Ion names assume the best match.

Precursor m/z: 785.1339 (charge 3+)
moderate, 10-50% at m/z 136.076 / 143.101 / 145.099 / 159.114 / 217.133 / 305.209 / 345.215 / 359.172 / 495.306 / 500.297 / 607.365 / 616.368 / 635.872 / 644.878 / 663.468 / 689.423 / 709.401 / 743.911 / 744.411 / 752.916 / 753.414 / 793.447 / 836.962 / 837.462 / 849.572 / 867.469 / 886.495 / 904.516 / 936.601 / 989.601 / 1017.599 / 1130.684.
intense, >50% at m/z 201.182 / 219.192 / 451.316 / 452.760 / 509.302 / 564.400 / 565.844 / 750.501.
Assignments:
  305.209 cleaved tag
  345.215 b3++
  451.316 y1+
  452.760 b5++
  500.297 b6-H2O++
  509.302 b6++
  564.400 y2+
  565.844 b7++
  607.365 b8-H2O++
  616.368 b8++
  635.872 b9-H2O++
  644.878 b9++
  663.468 y3+
  689.423 b3+
  709.401 b10++
  743.911 b11-H2O++
  744.411 b11-H2O++ isotope
  750.501 y4+
  752.916 b11++
  753.414 b11++ isotope
  793.447 b12-H2O++
  836.962 b13-H2O++
  837.462 b13-H2O++ isotope
  849.572 y5+
  886.495 b5-H2O+
  904.516 b5+
  936.601 y6+
  989.601 a6+
  1017.599 b6+
  1130.684 b7+
Top hit: (+304.21)-RIDQSILTGESVSVIK(+304.21) (very high)
Mods: an iTRAQ 8-plex tag on the N-terminus and an iTRAQ 8-plex tag on K16
Calculated monoisotopic mass: 2352.3838 Da
Share of listed intensity explained: 81%
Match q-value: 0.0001
Termini: one end was not made by the enzyme
Stretches of unproven order: R1-D3, Q4-S5

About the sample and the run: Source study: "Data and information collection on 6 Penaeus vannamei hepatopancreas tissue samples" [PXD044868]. Species: Penaeus vannamei. Recorded for this sample: material: hepatopancreas; treatment: white spot syndrome virus infection; time: 12 h post infection. Peptides were generated by digestion with trypsin. The experiment used Q Exactive HF as its mass spectrometer.